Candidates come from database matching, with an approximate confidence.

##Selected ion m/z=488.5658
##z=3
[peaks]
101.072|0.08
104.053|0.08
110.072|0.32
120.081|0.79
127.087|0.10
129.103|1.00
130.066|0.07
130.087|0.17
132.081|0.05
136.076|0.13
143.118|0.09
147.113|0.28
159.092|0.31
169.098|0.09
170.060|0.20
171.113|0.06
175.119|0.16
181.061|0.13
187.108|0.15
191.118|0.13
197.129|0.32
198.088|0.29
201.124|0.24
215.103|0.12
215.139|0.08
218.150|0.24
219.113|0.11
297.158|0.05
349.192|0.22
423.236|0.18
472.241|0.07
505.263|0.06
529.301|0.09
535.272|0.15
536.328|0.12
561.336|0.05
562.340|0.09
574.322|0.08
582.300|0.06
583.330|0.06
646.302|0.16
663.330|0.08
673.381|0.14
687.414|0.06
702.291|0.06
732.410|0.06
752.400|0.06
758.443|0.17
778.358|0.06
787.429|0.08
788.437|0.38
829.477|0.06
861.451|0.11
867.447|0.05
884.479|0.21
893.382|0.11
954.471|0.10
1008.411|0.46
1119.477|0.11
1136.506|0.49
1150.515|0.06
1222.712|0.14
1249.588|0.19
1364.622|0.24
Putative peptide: VDLKDDDQWMAK
Confidence in the match: 0.99
Alternative assignments: nothing close
Chemical formula: C63H98N16O22S; Calculated monoisotopic mass: 1462.6762 Da; Mass error: -0.4 ppm; Backbone bonds with an ion: 11 of 11
Explained peaks: {"101.07": "imm. Q", "104.05": "imm. M", "129.10": "y1-18", "130.09": "y1-17", "147.11": "y1", "159.09": "imm. W", "187.11": "a2", "201.12": "y2-17", "215.10": "b2", "218.15": "y2", "349.19": "y3", "472.24": "int DLKD", "535.27": "y4", "646.30": "y5-17", "663.33": "y5", "778.36": "y6", "893.38": "y7", "1008.41": "y8", "1119.48": "y9-17", "1136.51": "y9", "1249.59": "y10", "1364.62": "y11"}

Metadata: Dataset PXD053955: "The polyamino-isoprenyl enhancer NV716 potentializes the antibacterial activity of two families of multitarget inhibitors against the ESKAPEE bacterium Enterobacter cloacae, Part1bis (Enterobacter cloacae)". Species: Enterobacter cloacae. Experimental condition: strain: ATCC 23355; material: cell lysate; extract: streptavidin enrichment of click-labelled proteins. The digest was prepared with trypsin. The mass spectrometer used for acquisition was Q Exactive Plus. Processing: isotope clusters collapsed and converted to charge 1; other peaks left as measured.